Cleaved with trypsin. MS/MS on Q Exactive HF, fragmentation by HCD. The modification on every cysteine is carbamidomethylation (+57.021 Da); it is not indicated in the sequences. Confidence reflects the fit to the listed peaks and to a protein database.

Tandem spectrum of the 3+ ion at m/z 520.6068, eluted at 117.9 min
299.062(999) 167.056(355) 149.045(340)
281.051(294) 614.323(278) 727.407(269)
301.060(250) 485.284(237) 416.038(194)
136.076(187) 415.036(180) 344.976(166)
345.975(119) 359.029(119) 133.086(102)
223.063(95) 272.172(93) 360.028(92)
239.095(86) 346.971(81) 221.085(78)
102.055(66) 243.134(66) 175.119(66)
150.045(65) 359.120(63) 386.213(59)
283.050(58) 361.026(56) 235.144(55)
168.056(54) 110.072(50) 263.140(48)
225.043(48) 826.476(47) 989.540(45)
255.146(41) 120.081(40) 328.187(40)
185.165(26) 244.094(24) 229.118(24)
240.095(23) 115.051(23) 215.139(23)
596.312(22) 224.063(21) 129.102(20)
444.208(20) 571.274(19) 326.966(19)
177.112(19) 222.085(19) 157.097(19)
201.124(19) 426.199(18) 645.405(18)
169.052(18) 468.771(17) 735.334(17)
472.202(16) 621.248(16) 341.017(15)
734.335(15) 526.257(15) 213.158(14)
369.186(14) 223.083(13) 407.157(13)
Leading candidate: GGEDIVYVLEVNPR
Reliability: 99%
Molecular formula: C69H110N18O23; Monoisotopic mass: 1558.7991 Da; Mass error: -0.4 ppm; Matched intensity: 27%; Cleavages seen: 12 of 13; Precursor neutral mass: 1558.799 Da; Order not fixed by the main ion series: none
Identified fragments:
102.055,imm. E
115.051,b2+
136.076,imm. Y
175.119,y1+
244.094,b3+
255.146,y2-NH3+
272.172,y2+
328.187,DIV internal
359.120,b4+
369.186,y3-NH3+
386.213,y3+
444.208,a5+
472.202,b5+
485.284,y4+
571.274,b6+
596.312,y5-H2O+
614.323,y5+
727.407,y6+
734.335,b7+
826.476,y7+
989.540,y8+